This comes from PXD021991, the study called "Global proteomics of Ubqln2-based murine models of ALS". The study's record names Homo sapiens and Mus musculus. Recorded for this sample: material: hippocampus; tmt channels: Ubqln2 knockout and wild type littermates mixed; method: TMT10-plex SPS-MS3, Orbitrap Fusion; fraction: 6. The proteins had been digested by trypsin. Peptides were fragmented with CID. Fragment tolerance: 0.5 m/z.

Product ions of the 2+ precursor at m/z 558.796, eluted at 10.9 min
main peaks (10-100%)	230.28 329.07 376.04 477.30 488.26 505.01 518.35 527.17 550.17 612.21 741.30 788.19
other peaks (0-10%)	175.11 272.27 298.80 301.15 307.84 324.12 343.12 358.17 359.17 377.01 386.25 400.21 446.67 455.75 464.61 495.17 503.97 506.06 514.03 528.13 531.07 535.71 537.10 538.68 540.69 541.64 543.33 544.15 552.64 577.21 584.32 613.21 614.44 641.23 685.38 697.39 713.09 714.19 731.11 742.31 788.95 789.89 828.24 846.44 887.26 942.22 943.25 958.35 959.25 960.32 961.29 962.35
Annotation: y1 (175.11), y3 (376.04), y4 (505.01), y6 (731.11), y7 (788.19), b1 (329.07), b2 (386.25), b4 (612.21), b5 (741.30), b6 (828.24), b7 (942.22), y6-18 (713.09), a1 (301.15), y3 iso1 (377.01), y4 iso1 (506.06), b4 iso1 (613.21), b5 iso1 (742.31), b7 iso1 (943.25)
Match: (tmt)-VGPEESNR
Chance of being right: 98%
Elemental formula: C43[13C]4H78N13[15N]O17; Matched intensity: 30%; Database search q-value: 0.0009; Protein match: Rab effector MyRIP (Myrip, Q8K3I4); Measured neutral mass: 1115.577 Da; Order not fixed by the main ion series: P3-E4